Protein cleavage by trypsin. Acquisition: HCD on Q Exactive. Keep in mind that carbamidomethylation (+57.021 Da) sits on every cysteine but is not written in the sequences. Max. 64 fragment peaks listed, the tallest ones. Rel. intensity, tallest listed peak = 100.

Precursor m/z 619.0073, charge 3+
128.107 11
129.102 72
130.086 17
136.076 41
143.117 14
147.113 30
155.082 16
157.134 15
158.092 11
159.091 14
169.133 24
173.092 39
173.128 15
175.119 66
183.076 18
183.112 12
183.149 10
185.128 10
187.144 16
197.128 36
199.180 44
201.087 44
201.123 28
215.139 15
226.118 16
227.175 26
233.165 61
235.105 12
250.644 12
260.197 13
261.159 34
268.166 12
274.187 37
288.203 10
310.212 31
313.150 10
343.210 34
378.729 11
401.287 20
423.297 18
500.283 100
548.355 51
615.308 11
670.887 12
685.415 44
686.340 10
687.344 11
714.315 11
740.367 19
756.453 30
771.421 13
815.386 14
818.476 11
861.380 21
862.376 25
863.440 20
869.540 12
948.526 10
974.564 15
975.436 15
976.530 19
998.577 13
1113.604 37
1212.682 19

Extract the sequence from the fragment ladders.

The uncharged mass of the precursor at m/z 619.0073 (3+) is 1854.000 Da.

From the C-terminus, the y series, with water plus one proton (19.018) as its origin:
y1 175.119: +156.101 = R
y2 288.203: +113.084 = L/I
y3 401.287: +113.084 = L/I
y4 548.355: +147.068 = F
y5 685.415: +137.060 = H
y6 756.453: +71.038 = A
y7 869.540: +113.087 = L/I
y8 998.577: +129.037 = E
y9 1113.604: +115.027 = D
y10 1212.682: +99.078 = V
Whole peptide (MH+) minus the last y ion: 642.33 = residues left unassigned

Reading, N- to C-terminus: [gap 642.33]VDELAHFLLR (unresolved stretches are given as masses). L = Leu or Ile.

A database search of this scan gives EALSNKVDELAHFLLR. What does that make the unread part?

642.33 Da is EALSNK, whose residues add up to 642.334.
Its calculated mass is 1854.000 Da, and the precursor gives 1854.000.

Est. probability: 99%
Assignments: 158.092: y1-NH3; 173.092: a2; 175.119: y1; 183.076: b2-H2O; 201.087: b2; 288.203: y2; 343.210: y5++; 378.729: y6++; 401.287: y3; 548.355: y4; 670.887: y11++; 685.415: y5; 756.453: y6; 771.421: y13++; 869.540: y7; 998.577: y8; 1113.604: y9; 1212.682: y10